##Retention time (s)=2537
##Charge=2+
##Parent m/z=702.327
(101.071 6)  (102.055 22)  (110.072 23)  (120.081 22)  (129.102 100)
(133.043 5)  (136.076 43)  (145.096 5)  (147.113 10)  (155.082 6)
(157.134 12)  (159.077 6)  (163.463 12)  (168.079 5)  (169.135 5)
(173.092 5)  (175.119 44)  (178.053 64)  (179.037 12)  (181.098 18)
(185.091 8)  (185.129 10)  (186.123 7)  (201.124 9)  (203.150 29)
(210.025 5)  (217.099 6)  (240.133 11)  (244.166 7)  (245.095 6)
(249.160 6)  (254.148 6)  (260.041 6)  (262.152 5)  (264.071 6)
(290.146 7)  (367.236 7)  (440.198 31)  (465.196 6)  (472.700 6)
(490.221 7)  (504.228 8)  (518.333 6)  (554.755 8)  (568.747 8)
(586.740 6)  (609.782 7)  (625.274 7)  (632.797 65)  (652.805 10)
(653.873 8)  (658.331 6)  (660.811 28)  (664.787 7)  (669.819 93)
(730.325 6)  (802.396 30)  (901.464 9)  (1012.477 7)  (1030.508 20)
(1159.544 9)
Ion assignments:
y1 175.119
y7 802.396
imm(E) 102.055
y9 1030.508
b2-CH4SO 181.098
y8 901.464
y10 1159.544
y2 290.146
a2 217.099
b2 245.095
Rank 1: M(ox)PEEVVNAVEDR (highly likely)
Mods: oxidation on M1; Monoisotopic mass: 1402.6398 Da; Explained intensity: 18%; Observed mass: 1402.639 Da

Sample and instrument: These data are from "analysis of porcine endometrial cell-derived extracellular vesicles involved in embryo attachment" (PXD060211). In terms of species, the sample is from Sus scrofa domesticus. Experimental condition: strain: primary endometrial cells; material: extracellular vesicles from cell culture medium; medium: DMEM without fetal bovine serum. The protease here was trypsin. Analysis was carried out on Q Exactive.